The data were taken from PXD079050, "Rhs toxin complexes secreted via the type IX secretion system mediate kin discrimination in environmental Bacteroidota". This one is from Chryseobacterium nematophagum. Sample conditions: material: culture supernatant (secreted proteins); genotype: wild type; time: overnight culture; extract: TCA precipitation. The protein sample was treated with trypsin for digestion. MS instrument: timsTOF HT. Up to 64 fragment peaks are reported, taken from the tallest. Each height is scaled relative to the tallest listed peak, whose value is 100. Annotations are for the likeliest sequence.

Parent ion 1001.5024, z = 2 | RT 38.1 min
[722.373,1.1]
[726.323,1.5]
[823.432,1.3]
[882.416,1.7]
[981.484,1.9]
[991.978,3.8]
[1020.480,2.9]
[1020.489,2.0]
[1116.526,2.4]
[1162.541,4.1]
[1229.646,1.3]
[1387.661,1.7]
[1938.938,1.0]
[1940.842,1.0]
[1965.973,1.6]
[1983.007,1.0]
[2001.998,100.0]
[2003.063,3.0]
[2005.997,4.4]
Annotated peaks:
1116.526	y9+
1387.661	y12+ +GTI
2001.998	precursor+
Potential peptides:
1. KMQQVGTISQEFYTDVK, probability 60%
2. something unlisted, probability 40%
Observed mass: 2000.990 Da